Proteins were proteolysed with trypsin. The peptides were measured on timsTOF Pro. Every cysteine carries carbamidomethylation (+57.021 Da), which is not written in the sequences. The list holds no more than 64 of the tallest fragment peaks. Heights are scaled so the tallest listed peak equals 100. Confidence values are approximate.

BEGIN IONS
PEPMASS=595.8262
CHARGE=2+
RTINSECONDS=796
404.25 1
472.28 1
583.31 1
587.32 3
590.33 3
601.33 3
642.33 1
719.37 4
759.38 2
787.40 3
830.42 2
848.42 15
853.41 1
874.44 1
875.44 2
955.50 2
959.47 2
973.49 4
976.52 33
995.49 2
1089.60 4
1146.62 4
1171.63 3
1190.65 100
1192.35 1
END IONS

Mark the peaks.
404.25,y(4)
590.33,y(5)
719.37,y(6)
848.42,y(7)
976.52,y(8)
1089.60,y(9)
472.28,b(4)
601.33,b(5)
787.40,b(6)
874.44,b(7)
973.49,b(8)
830.42,y(7)-H2O
959.47,y(8)-NH3
583.31,b(5)-H2O
955.50,b(8)-H2O
1190.65,precursor

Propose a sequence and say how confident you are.
TLKEEWSVAK
Assignment confidence: 99%

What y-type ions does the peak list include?
y4, y5, y6, y7, y8 and y9.

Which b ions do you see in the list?
b4, b5, b6, b7 and b8.

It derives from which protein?
UDP-glucose:glycoprotein glucosyltransferase (L914_17161, W2MIB0), residues 429 to 438; the same sequence is also encoded elsewhere (other genes: 3).